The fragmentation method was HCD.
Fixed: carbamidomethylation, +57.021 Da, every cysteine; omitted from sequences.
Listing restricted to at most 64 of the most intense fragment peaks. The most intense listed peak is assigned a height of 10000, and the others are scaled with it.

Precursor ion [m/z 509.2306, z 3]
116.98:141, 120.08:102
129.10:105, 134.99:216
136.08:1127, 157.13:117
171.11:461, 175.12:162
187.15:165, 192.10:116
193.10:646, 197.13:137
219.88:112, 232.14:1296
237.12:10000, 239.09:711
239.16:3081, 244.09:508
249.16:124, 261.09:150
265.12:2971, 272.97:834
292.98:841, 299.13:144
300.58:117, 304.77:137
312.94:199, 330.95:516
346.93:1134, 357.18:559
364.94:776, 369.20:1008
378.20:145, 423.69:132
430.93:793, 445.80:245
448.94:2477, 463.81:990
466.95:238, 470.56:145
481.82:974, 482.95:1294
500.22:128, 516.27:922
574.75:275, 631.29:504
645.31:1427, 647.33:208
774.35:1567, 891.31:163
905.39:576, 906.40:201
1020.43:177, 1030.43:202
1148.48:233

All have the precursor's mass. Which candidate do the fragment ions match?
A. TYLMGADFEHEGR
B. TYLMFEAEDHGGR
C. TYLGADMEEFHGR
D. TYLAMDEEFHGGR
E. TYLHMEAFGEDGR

TYLGADMEEFHGR, choice C. Matched b and y ions: 8 for A, 7 for B, 12 for C, 7 for D and 8 for E.

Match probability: 0.99
Annotation: {"imm(F)": 120.08, "imm(Y)": 136.08, "int(LG)": 171.11, "y1": 175.12, "y2": 232.14, "a2": 237.12, "int(GAD)": 244.09, "int(ME)": 261.09, "b2": 265.12, "int(LGAD)": 357.18, "y3": 369.20, "b3": 378.20, "y4": 516.27, "y10(2+)": 574.75, "y11(2+)": 631.29, "y5": 645.31, "y6": 774.35, "y7": 905.39, "y10": 1148.48}